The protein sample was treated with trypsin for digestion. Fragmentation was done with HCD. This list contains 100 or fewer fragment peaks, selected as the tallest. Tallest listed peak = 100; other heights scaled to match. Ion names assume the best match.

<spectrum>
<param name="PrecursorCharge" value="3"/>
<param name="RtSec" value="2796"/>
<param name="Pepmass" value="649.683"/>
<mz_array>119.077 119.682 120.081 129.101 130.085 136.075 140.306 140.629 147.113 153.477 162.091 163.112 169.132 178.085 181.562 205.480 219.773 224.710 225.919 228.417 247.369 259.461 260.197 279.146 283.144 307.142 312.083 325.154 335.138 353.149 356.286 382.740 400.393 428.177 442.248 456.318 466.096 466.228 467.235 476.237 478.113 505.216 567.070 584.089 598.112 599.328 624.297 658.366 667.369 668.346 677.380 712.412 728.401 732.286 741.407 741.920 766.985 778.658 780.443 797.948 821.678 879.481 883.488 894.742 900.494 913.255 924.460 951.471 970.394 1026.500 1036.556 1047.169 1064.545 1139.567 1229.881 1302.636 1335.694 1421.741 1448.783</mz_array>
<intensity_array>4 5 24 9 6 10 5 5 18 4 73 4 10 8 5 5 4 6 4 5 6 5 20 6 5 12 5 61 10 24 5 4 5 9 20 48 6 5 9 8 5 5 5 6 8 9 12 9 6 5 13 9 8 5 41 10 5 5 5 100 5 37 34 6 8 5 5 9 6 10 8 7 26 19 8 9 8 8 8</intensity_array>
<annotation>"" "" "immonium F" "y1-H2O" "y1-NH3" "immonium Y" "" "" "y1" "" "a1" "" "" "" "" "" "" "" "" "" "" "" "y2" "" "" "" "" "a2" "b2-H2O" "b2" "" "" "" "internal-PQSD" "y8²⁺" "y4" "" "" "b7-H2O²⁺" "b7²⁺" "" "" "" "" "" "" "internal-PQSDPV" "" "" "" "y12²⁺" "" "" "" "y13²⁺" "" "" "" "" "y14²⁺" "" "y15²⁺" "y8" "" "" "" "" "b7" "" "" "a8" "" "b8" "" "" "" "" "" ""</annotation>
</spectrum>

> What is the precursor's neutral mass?
Mass (neutral) 1946.027 Da, computed as (m/z − 1.00728) × 3.

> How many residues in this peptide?
Peptide length = 16 residues.

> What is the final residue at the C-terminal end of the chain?
K (lysine).

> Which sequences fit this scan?
  (ac)-FYLQNRSLPQSDPVLK | 0.99

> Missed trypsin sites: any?
Count: 1. Location: after R6.

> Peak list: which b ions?
b2, b7 and b8.